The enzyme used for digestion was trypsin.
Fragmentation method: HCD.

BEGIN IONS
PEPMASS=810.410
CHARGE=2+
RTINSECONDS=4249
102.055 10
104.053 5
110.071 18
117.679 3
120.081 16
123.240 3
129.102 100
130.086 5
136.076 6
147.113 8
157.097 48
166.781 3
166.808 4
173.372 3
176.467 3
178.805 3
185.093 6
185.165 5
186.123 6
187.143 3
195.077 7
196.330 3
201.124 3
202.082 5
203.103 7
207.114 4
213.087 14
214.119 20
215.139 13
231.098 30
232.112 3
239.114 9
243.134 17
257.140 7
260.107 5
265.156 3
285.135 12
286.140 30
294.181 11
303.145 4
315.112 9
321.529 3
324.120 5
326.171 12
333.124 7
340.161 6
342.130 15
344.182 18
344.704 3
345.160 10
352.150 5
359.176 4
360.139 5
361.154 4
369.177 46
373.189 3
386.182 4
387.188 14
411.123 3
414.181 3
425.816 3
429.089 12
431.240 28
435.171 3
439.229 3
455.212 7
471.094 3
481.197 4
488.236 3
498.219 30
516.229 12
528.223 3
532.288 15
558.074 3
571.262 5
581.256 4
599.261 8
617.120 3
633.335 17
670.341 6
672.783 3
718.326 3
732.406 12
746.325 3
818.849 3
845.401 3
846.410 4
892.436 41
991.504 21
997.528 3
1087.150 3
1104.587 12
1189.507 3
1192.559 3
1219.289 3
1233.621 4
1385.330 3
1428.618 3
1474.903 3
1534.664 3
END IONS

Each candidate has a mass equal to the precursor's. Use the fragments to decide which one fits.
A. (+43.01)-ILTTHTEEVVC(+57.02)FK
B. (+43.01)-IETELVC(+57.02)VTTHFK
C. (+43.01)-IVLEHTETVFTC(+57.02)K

The answer is B. The counts of b and y ions that match are 3 for A, 14 for B and 2 for C.

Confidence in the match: 99%
Annotation: 129.102 [a1+] | 157.097 [b1+] | 369.177 [b3-H2O+] | 892.436 [y7+] | 286.140 [b2+] | 231.098 [int. ET] | 498.219 [b4-H2O+] | 431.240 [y3+] | 991.504 [y8+] | 344.182 [int. TEL] | 110.071 [imm H] | 243.134 [int. EL] | 633.335 [y5+] | 120.081 [imm F] | 532.288 [y4+] | 342.130 [int. ETE-H2O] | 387.188 [b3+] | 213.087 [int. ET-H2O] | 215.139 [int. EL-CO] | 1104.587 [y9+] | 732.406 [y6+] | 326.171 [int. TEL-H2O] | 285.135 [int. HF] | 516.229 [b4+] | 294.181 [y2+] | 102.055 [imm E] | 239.114 [int. TH] | 147.113 [y1+] | 203.103 [int. TT] | 257.140 [int. HF-CO] | 340.161 [int. TTH] | 185.093 [int. TT-H2O] | 130.086 [y1-NH3+] | 360.139 [int. ETE] | 260.107 [int. VC(+57.02)] | 386.182 [int. THF] | 1233.621 [y10+] | 361.154 [int. C(+57.02)VT] | 359.176 [int. VC(+57.02)V] | 439.229 [int. VTTH] | 488.236 [a4+] | 201.124 [int. VT] | 373.189 [int. LVC(+57.02)] | 232.112 [int. VC(+57.02)-CO]